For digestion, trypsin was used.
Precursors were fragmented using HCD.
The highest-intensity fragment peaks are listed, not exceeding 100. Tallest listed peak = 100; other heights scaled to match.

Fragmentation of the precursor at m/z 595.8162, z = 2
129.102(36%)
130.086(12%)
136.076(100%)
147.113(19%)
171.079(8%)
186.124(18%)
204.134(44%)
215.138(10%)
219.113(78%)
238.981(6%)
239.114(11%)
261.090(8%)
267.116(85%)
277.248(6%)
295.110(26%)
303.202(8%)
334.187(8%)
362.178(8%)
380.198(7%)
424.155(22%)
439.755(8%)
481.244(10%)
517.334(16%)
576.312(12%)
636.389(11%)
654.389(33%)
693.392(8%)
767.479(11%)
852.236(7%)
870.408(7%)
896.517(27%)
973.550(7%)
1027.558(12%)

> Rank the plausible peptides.
YMEIHTLVGK 99%

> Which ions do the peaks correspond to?
m/z 147.113: y1
m/z 204.134: y2
m/z 303.202: y3
m/z 517.334: y5
m/z 654.389: y6
m/z 767.479: y7
m/z 896.517: y8
m/z 1027.558: y9
m/z 295.110: b2
m/z 424.155: b3
m/z 129.102: y1-H2O
m/z 130.086: y1-NH3
m/z 186.124: y2-H2O
m/z 439.755: y8-H2O++
m/z 267.116: a2
m/z 215.138: int TL
m/z 239.114: int HT
m/z 261.090: int ME
m/z 136.076: imm Y

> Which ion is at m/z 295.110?
The identity of the m/z 295.110 peak is b2: the first 2 residues (YM), charge 1+.